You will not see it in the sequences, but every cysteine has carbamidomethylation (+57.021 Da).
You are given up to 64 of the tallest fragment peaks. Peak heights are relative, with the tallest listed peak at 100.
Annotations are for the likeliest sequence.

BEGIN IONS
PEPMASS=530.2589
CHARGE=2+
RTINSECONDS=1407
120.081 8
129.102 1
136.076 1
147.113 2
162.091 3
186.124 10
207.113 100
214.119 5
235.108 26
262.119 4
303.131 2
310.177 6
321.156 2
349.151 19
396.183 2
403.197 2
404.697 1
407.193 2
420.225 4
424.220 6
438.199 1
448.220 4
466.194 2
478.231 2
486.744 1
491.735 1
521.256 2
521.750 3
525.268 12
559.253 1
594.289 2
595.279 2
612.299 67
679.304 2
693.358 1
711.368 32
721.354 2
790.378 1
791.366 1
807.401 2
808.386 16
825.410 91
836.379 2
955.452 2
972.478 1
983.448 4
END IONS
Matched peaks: y1 +K = 147.11 | y2 +Y = 310.18 | y3 +N = 424.22 | y4 +T = 525.27 | y5 +S = 612.30 | y6 +V = 711.37 | y7 +N = 825.41 | y8 +F = 972.48 | y8++ = 486.74 | b2 +SF = 235.11 | b3 +N = 349.15 | b4 +V = 448.22 | y1-H2O = 129.10 | y3-NH3 = 407.19 | y5-H2O = 594.29 | y5-NH3 = 595.28 | y6-H2O = 693.36 | y7-H2O = 807.40 | y7-NH3 = 808.39 | y7-NH3++ = 404.70 | y8-NH3 = 955.45 | y8-NH3++ = 478.23 | a2 = 207.11 | a3 = 321.16 | a4 = 420.23 | p-H2O++ = 521.26 | p-NH3++ = 521.75 | int NV-CO = 186.12 | int NV = 214.12 | int FN = 262.12 | int STN = 303.13 | int STNY = 466.19 | imm(F) = 120.08 | imm(Y) = 136.08
First choice: SFNVSTNYK (very high, 99%)
Modifications: none
Theoretical neutral mass: 1058.5033 Da
Cleavages seen: 8 of 8
Protein match: non-specific serine/threonine protein kinase (pknB1, A0A0D8FTE6)
Location: 460-468
Organism: Ferrimicrobium acidiphilum
Precursor neutral mass: 1058.503 Da
Order not fixed by the main ion series: none

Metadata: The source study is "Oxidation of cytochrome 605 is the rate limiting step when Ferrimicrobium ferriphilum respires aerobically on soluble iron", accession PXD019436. Sample species: Ferrimicrobium acidiphilum DSM 19497. For digestion, trypsin was used. Tandem mass spectra were obtained on Orbitrap Fusion by means of HCD fragmentation.